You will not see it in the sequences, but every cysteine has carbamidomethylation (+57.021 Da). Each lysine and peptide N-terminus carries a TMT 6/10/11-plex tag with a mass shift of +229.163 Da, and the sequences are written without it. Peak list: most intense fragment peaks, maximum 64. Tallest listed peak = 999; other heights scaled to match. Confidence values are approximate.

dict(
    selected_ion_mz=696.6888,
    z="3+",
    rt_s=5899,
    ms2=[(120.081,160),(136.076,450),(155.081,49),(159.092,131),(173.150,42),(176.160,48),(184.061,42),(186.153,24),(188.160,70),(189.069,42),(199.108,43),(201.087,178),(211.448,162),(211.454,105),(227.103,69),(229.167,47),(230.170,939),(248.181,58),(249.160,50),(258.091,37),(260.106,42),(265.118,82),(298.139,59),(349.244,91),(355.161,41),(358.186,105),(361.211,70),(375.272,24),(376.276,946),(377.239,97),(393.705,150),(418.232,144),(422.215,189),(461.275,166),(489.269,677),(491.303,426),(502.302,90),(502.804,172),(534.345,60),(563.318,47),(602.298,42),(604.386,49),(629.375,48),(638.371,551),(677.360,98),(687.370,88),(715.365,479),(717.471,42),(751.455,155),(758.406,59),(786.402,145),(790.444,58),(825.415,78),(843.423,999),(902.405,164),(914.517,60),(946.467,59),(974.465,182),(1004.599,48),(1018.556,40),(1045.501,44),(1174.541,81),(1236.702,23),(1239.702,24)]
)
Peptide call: MGAPEAGMAEYLFDK
Posterior probability: 0.99
Calculated mass: 2087.0473 Da; Mass error: -1.3 ppm; Explained intensity: 74%; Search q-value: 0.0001; Neutral mass: 2087.045 Da
Peak identities: {"376.276": "y1", "491.303": "y2", "638.371": "y3", "751.455": "y4", "914.517": "y5", "361.211": "b1", "418.232": "b2", "489.269": "b3", "715.365": "b5", "786.402": "b6", "843.423": "b7", "974.465": "b8", "1045.501": "b9", "1174.541": "b10", "825.415": "b7-H2O", "461.275": "a3", "687.370": "a5", "758.406": "a6", "946.467": "a8", "189.069": "int. GM", "199.108": "int. PE-CO", "201.087": "int. EA", "227.103": "int. PE", "260.106": "int. AGM", "298.139": "int. APE", "355.161": "int. GAPE", "120.081": "imm(F)", "136.076": "imm(Y)", "230.170": "tag ion"}

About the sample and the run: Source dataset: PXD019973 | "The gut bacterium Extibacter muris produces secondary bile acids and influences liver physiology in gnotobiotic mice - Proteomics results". The sample originates from Mus musculus. Liver lysed in urea/CHAPS buffer, desalted, TMT-10-plex labelled; nano-UPLC (C18, 150 min gradient) on Q Exactive HF; search against mouse UniProt in ProteomeDiscoverer 2.2. Sample details: material: liver. Protease for the digest: trypsin. The data come from Q Exactive HF.